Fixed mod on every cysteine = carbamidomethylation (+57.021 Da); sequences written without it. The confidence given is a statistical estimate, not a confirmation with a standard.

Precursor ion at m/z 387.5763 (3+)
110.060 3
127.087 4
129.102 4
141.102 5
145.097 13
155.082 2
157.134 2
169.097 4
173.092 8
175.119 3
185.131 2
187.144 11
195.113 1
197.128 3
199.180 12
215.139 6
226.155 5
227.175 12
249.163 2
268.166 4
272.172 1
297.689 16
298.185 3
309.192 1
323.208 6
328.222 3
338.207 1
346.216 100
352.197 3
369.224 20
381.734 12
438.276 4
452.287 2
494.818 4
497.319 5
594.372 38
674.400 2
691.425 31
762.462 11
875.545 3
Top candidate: ATLLAPPKPPR (99%)
PTMs: none
Chemical formula: C54H93N15O13
Precursor neutral mass: 1159.707 Da
Peak annotations:
346.216  y6(2+)
594.372  y5
691.425  y6
369.224  y3
297.689  y5(2+)
145.097  a2
227.175  internal LL
381.734  y7(2+)
199.180  internal LL-CO
187.144  internal TL-CO
762.462  y7
173.092  b2
215.139  internal TL
323.208  internal PPK
141.102  internal AP-CO
226.155  internal PK
497.319  y4
494.818  y9(2+)
268.166  b3-H2O
438.276  y8(2+)
169.097  internal AP
875.545  y8
175.119  y1
352.197  y3-NH3
328.222  internal TLL
197.128  internal TL-H2O
155.082  b2-H2O
674.400  y6-NH3
452.287  b5-H2O
249.163  y4(2+)
272.172  y2
195.113  internal PP

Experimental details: The sample: run type: standard. Fragmented using HCD. The sample consists of synthetic peptides.